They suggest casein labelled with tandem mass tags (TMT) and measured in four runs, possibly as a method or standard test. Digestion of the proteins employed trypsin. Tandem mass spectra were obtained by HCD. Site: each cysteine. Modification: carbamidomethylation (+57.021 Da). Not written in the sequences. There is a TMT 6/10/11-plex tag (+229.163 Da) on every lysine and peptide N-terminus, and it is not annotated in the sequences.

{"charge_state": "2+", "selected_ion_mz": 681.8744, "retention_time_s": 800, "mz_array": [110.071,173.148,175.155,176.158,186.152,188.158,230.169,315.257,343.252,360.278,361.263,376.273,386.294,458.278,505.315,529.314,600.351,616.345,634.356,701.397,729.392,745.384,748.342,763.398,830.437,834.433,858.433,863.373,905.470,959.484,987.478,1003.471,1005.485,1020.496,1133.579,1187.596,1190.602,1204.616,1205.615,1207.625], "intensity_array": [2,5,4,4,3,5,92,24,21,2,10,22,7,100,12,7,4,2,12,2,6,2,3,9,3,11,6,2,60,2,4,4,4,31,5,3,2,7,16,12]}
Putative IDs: {"IDAAEEEK": "99%"}
PTMs: only the fixed ones; Molecular formula: C53[13C]8H101N11[15N]2O21; Intensity explained: 82%; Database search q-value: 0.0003; Precursor neutral mass: 1361.734 Da; Residues the ladder does not order: none
Ion assignments:
458.278 b2
230.169 cleaved tag
905.470 y6
1020.496 y7
315.257 a1
376.273 y1
343.252 b1
634.356 y3
505.315 y2
834.433 y5
763.398 y4
529.314 b3
858.433 b6
729.392 b5
600.351 b4
987.478 b7
1003.471 y7-17
830.437 a6
745.384 y4-18
701.397 a5
959.484 a7
616.345 y3-18